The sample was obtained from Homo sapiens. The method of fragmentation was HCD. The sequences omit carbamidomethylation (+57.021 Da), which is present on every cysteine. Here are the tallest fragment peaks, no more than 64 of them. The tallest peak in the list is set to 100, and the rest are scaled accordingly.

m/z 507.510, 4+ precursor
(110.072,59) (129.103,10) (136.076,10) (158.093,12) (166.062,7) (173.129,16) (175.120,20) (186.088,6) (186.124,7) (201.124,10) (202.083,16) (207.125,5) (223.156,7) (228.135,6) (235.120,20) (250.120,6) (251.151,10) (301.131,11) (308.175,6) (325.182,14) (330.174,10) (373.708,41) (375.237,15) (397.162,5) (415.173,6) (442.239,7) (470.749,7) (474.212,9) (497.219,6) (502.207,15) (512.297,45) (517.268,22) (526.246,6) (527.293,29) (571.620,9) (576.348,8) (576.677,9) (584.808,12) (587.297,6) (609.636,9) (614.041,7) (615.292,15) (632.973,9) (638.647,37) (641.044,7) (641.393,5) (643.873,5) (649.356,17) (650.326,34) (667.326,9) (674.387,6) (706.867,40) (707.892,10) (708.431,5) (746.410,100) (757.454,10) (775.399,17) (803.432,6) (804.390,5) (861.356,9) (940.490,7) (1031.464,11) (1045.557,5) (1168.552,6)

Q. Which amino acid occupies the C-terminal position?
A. R (arginine).

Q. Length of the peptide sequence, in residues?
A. 17 amino acid residues.

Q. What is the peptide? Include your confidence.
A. LSNYHLMDLGHPHHSIR, probability 99%

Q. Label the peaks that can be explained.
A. 175.12 is y1; 375.24 is y3; 512.30 is y4; 649.36 is y5; 325.18 is y5 2+; 746.41 is y6; 373.71 is y6 2+; 442.24 is y7 2+; 940.49 is y8; 470.75 is y8 2+; 527.29 is y9 2+; 584.81 is y10 2+; 650.33 is y11 2+; 706.87 is y12 2+; 775.40 is y13 2+; 517.27 is y13 3+; 571.62 is y14 3+; 609.64 is y15 3+; 638.65 is y16 3+; 201.12 is b2; 615.29 is b5; 158.09 is y1-NH3; 173.13 is a2; 587.30 is a5; 202.08 is int SN; 207.13 is int HP-CO; 223.16 is int HL-CO; 235.12 is int HP; 251.15 is int HL; 301.13 is int YH; 308.18 is int LGH; 415.17 is int NYH; 497.22 is int HLMD; 502.21 is int SNYH; 110.07 is imm(H); 136.08 is imm(Y)

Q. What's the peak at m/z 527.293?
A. m/z 527.293, ion y9 2+, the last 9 residues (LGHPHHSIR), charge 2+.